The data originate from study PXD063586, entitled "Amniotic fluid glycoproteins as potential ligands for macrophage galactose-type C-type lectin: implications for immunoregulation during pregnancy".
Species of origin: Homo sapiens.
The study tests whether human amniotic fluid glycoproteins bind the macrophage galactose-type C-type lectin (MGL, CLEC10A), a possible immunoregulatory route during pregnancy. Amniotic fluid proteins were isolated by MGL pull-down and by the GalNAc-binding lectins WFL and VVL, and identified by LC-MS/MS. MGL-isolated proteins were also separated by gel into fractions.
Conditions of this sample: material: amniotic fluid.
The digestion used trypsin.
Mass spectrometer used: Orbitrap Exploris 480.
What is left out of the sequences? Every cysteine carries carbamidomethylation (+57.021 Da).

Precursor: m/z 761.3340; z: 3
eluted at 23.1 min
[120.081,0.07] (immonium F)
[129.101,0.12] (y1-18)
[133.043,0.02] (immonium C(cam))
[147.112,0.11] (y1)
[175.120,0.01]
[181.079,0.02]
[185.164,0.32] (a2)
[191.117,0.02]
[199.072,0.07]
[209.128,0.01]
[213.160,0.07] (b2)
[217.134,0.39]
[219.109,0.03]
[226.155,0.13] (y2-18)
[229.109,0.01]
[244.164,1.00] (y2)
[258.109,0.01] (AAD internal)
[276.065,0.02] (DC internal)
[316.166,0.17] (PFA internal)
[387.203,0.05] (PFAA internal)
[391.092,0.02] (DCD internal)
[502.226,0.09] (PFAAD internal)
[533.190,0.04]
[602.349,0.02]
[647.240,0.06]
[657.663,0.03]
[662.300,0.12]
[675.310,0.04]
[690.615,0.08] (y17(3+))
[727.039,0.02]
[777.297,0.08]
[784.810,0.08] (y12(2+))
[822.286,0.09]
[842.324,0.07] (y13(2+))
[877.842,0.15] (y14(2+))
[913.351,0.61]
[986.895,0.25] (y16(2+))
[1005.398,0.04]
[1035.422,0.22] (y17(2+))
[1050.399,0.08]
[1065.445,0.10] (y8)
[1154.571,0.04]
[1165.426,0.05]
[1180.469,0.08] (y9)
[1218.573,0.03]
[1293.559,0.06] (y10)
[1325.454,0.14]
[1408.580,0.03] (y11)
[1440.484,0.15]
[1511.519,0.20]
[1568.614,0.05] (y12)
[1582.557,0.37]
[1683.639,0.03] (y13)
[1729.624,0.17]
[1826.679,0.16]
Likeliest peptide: VIPFAADCDLDECTCRDPK
Estimated probability: 99%
Runners-up: none close
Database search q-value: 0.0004; Source protein: Pappalysin-2 (PAPPA2, Q9BXP8); Observed mass: 2280.980 Da; Residues whose order the peaks leave open: V1-I2, F4-A5, E12-D17